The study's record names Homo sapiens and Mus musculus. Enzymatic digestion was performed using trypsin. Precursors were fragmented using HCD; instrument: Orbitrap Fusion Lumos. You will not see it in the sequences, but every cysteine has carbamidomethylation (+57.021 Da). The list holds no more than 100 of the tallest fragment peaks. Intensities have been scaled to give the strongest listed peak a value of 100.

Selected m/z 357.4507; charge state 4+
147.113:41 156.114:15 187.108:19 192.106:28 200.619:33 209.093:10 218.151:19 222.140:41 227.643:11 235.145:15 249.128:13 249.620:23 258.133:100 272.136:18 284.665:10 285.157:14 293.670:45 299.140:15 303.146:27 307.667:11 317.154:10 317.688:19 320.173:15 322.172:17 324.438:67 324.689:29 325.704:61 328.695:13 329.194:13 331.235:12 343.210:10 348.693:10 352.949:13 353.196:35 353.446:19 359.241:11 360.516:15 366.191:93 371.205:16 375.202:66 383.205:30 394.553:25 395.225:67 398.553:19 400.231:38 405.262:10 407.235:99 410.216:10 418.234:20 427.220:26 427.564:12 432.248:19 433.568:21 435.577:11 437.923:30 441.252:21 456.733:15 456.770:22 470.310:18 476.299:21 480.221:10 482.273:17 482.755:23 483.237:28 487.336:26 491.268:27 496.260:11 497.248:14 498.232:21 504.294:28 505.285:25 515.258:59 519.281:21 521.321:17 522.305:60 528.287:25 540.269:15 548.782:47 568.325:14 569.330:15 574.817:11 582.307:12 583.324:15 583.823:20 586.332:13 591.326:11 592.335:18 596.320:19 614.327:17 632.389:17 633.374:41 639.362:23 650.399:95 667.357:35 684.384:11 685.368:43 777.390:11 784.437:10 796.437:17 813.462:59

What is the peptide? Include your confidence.
DKRDVYYRLAK
Assignment confidence: 99%

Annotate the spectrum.
147.11 -> y1 +K, 218.15 -> y2 +A, 331.24 -> y3 +L, 487.34 -> y4 +R, 650.40 -> y5 +Y, 325.70 -> y5^2, 813.46 -> y6 +Y, 407.24 -> y6^2, 456.77 -> y7^2 +V, 592.34 -> y9^2 +RD, 395.23 -> y9^3, 437.92 -> y10^3 +K, 328.70 -> y10^4, 400.23 -> b3 +DKR, 200.62 -> b3^2, 515.26 -> b4 +D, 258.13 -> b4^2, 614.33 -> b5 +V, 307.67 -> b5^2, 777.39 -> b6 +Y, 548.78 -> b8^2 +YR, 366.19 -> b8^3, 427.56 -> b10^3 +LA, 470.31 -> y4-NH3, 633.37 -> y5-NH3, 796.44 -> y6-NH3, 583.32 -> y9-H2O^2, 583.82 -> y9-NH3^2, 383.21 -> b3-NH3, 192.11 -> b3-NH3^2, 497.25 -> b4-H2O, 498.23 -> b4-NH3, 249.13 -> b4-H2O^2, 249.62 -> b4-NH3^2, 596.32 -> b5-H2O, 540.27 -> b8-NH3^2, 586.33 -> a5, 352.95 -> parent-H2O^4, 353.20 -> parent-NH3^4, 272.14 -> int. RD, 320.17 -> int. YR, 371.21 -> int. RDV, 483.24 -> int. YYR, 504.29 -> int. YRLA, 582.31 -> int. VYYR, 353.45 -> parent-NH3^4 13C